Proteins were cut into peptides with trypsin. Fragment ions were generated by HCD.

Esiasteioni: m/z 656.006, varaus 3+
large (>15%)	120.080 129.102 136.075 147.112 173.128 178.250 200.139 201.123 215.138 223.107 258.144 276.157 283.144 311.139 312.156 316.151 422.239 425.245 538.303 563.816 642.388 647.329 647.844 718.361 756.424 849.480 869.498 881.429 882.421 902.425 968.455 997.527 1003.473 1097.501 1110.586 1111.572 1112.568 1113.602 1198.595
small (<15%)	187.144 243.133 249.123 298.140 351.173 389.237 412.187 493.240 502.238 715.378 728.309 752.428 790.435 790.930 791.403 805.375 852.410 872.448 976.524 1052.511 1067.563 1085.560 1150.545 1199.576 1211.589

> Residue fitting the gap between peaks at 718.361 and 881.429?
The two peaks differ by 163.068; this matches tyrosine (Y), residue mass 163.063.

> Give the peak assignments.
| m/z | ion |
|---|---|
| 129.10 | y1-H2O |
| 136.08 | immonium Y |
| 147.11 | y1 |
| 200.14 | b2 |
| 258.14 | y2-H2O |
| 276.16 | y2 |
| 351.17 | y6-NH3++ |
| 389.24 | y3 |
| 425.25 | b4-NH3 |
| 642.39 | b6 |
| 647.33 | y5 |
| 718.36 | y6 |
| 756.42 | b7 |
| 869.50 | b8 |
| 881.43 | y7 |
| 968.46 | y8 |
| 1067.56 | b10-H2O |
| 1097.50 | y9 |

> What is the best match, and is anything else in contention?
1. AKLESLNLESYAEELEK - confident

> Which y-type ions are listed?
y1, y2, y3, y5, y6, y7, y8 and y9.

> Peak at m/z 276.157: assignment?
The peak at m/z 276.157 is assigned to y2, which represents the last 2 residues (EK), charge 1+.